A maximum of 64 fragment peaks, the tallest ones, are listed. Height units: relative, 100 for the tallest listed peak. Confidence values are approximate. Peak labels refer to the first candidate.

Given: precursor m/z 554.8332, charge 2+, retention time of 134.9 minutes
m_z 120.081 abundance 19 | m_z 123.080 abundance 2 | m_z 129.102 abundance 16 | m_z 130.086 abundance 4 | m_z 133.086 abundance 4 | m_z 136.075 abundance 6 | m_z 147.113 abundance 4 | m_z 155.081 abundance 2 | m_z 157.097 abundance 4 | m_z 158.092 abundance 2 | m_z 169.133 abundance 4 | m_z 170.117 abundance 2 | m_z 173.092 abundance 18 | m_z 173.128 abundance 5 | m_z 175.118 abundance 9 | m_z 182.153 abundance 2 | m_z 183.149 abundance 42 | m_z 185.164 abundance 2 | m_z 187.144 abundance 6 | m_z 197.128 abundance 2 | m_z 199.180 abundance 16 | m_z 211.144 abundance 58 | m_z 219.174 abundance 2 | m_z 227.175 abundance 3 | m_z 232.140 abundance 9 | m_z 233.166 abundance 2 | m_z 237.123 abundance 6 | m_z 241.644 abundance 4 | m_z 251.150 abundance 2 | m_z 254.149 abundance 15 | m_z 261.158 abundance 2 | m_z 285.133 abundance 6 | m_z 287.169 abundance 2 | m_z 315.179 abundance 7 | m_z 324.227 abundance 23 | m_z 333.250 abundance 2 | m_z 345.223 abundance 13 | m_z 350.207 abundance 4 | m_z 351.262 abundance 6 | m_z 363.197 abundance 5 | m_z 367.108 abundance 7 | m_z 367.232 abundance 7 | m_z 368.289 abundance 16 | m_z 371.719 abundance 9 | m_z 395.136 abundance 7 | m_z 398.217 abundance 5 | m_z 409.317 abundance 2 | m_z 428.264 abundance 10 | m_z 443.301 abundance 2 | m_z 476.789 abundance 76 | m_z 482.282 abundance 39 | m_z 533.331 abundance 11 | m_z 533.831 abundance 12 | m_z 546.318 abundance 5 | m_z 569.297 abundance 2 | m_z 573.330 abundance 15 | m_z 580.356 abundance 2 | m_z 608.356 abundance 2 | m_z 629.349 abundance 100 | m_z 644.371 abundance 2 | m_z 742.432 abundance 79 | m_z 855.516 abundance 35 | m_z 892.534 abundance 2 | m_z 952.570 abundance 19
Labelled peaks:
175.118	y(1) +R
232.140	y(2) +G
345.223	y(3) +L
482.282	y(4) +H
241.644	y(4)(2+)
629.349	y(5) +F
315.179	y(5)(2+)
742.432	y(6) +I
371.719	y(6)(2+)
855.516	y(7) +L
428.264	y(7)(2+)
952.570	y(8) +P
476.789	y(8)(2+)
157.097	b(1) +[Carbamyl]-L
254.149	b(2) +P
367.232	b(3) +L
158.092	y(1)-17
129.102	a(1)
546.318	p-17(2+)
183.149	int(PL-28)
199.180	int(LI-28)
211.144	int(PL)
227.175	int(LI)
233.166	int(IF-28)
251.150	int(HL)
261.158	int(IF)
285.133	int(FH)
324.227	int(PLI)
398.217	int(IFH)
608.356	int(PLIFH)
120.081	imm. F
Match: [Carbamyl]-LPLIFHLGR
Est. probability: 99%
Elemental formula: C53H85N15O11 | Theoretical neutral mass: 1107.6553 Da | Precursor error: -3.1 ppm | Bonds covered: 8 of 8 | Order taken from the database: none

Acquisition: The sample was obtained from Homo sapiens. Sample details: run type: fraction series; strain: HEK293; material: cells; dose: 1 mg peptide; fraction: 06. Enzyme used for proteolysis: trypsin. Fragmented using HCD.